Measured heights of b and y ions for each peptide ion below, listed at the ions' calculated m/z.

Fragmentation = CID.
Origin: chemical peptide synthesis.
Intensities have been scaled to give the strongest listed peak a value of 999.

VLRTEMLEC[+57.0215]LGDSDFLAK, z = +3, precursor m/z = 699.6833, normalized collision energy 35
218.15 30 y2
300.18 20 b5 2+
331.23 30 y3
340.68 10 y6 2+
369.26 30 b3
398.20 20 y7 2+
422.24 50 b7 2+
426.71 20 y8 2+
470.31 20 b4
478.30 50 y4
483.25 100 y9 2+
486.76 70 b8 2+
563.27 280 y10 2+
566.78 410 b9 2+
593.33 110 y5
599.35 50 b5
623.32 579 b10 2+
627.79 90 y11 2+
651.83 260 b11 2+
680.36 170 y6
684.33 100 y12 2+
709.34 20 b12 2+
730.39 60 b6
749.85 10 y13 2+
752.86 120 b13 2+
795.39 250 y7
810.37 80 b14 2+
814.37 30 y14 2+
843.48 100 b7
852.41 999 y8
864.89 20 y15 2+
883.91 60 b15 2+
940.45 190 b16 2+
942.95 10 y16 2+
965.49 150 y9
972.52 160 b8
975.97 200 b17 2+
999.49 10 y17 2+
1125.52 80 y10
1132.55 70 b9
1254.57 20 y11

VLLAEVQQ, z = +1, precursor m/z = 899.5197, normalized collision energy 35
275.14 60 y2
326.24 20 b3
374.20 80 y3
397.28 40 b4
503.25 50 y4
526.32 320 b5
574.28 120 y5
625.39 999 b6
687.37 180 y6
753.45 849 b7
800.45 10 y7

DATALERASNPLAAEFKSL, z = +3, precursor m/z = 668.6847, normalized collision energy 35
219.13 62 y2
288.12 21 b3
312.17 42 y5 2+
347.23 62 y3
359.16 21 b4
379.20 42 b7 2+
383.21 62 y7 2+
414.71 42 b8 2+
439.75 62 y8 2+
458.23 104 b9 2+
472.24 62 b5
488.28 166 y9 2+
494.30 104 y4
515.25 83 b10 2+
545.30 104 y10 2+
563.78 146 b11 2+
588.82 166 y11 2+
601.28 229 b6
620.32 187 b12 2+
623.34 270 y5
624.34 666 y12 2+
655.84 479 b13 2+
691.36 229 b14 2+
694.38 270 y6
702.39 42 y13 2+
755.88 166 b15 2+
757.38 146 b7
765.41 520 y7
766.91 208 y14 2+
823.45 208 y15 2+
828.42 187 b8
829.41 500 b16 2+
858.97 146 y16 2+
878.50 104 y8
893.46 645 b17 2+
909.49 229 y17 2+
915.45 83 b9
936.98 999 b18 2+
945.01 42 y18 2+
975.55 125 y9
1029.50 166 b10
1089.59 21 y10

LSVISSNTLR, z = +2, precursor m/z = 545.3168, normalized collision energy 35
175.12 20 y1
201.12 50 b2
288.20 40 y2
300.19 180 b3
389.25 40 y3
395.72 50 y7 2+
413.28 250 b4
445.26 260 y8 2+
488.77 30 y9 2+
500.31 90 b5
503.29 110 y4
587.34 20 b6
590.33 330 y5
677.36 999 y6
701.38 20 b7
790.44 629 y7
802.43 20 b8
889.51 230 y8
915.51 30 b9
976.54 50 y9

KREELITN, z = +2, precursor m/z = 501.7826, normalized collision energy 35
234.11 480 y2
285.20 40 b2
328.69 20 b5 2+
347.19 50 y3
385.23 230 b6 2+
414.25 90 b3
435.76 599 b7 2+
437.74 20 y7 2+
460.28 40 y4
543.29 80 b4
589.32 10 y5
656.37 190 b5
718.36 10 y6
769.46 999 b6
870.50 140 b7
874.46 70 y7

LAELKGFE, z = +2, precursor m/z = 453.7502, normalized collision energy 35
148.06 60 y1
185.13 370 b2
295.13 10 y2
314.17 100 b3
352.15 70 y3
361.69 30 y6 2+
380.22 20 b7 2+
397.21 20 y7 2+
427.26 70 b4
480.25 100 y4
555.35 30 b5
593.33 250 y5
722.37 999 y6
759.44 140 b7
793.41 190 y7

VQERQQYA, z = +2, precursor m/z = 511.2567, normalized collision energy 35
228.13 120 b2
253.12 260 y2
357.18 50 b3
381.18 20 y3
385.20 80 b6 2+
461.72 80 y7 2+
466.73 999 b7 2+
641.34 70 b5
665.34 60 y5
769.40 460 b6
794.38 310 y6
922.44 10 y7

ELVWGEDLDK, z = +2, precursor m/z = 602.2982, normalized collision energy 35
243.13 120 b2
262.14 30 y2
342.20 110 b3
375.22 30 y3
431.70 160 y7 2+
481.23 230 y8 2+
490.25 140 y4
528.28 80 b4
585.30 10 b5
619.29 70 y5
676.31 999 y6
714.35 10 b6
829.37 10 b7
862.39 979 y7
961.46 240 y8
1057.48 10 b9

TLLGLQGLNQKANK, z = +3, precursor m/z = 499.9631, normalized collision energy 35
215.14 202 b2
328.22 48 b3
351.70 12 y6 2+
436.75 24 y8 2+
557.32 48 y10 2+
585.83 262 y11 2+
642.38 999 y12 2+
698.92 24 y13 2+

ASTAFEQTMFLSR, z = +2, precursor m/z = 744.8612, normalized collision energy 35
260.12 20 b3
262.15 260 y2
331.16 70 b4
375.24 380 y3
478.23 120 b5
506.25 10 y8 2+
522.30 999 y4
579.78 110 y9 2+
607.27 140 b6
615.30 50 y10 2+
653.34 410 y5
665.83 350 y11 2+
709.34 50 y12 2+
735.33 699 b7
754.39 500 y6
836.38 170 b8
882.45 549 y7
967.42 290 b9
1011.49 869 y8
1114.49 210 b10
1158.56 739 y9
1227.57 270 b11
1229.60 150 y10
1314.60 90 b12
1330.65 20 y11